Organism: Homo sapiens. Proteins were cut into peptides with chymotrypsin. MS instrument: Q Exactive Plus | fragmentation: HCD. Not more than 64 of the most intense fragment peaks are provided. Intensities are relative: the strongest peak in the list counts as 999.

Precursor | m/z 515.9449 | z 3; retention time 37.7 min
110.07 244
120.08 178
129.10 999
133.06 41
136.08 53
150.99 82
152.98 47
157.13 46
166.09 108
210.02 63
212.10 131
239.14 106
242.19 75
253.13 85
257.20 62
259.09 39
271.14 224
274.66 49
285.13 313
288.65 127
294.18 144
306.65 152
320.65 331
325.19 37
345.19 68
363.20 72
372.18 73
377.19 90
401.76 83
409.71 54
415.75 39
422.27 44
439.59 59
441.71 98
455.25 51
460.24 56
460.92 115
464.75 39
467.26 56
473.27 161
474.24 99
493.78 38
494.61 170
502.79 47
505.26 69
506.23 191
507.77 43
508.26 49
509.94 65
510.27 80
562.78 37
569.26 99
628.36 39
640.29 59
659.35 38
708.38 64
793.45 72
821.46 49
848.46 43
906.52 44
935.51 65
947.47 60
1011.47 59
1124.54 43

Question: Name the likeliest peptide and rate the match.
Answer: ARM(ox)GHALEEIKKF
Probability correct: 0.99
Other contenders: n/a

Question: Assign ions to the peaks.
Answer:
166.09 y1
294.18 y2
422.27 y3
793.45 y6
906.52 y7
569.26 b5
285.13 b5^2
640.29 b6
320.65 b6^2
377.19 b7^2
441.71 b8^2
1011.47 b9
506.23 b9^2
1124.54 b10
562.78 b10^2
505.26 b5-CH4SO
947.47 b9-CH4SO
494.61 precursor-CH4SO^3
509.94 precursor-H2O^3
510.27 precursor-NH3^3
372.18 int. LEE
110.07 imm H
120.08 imm F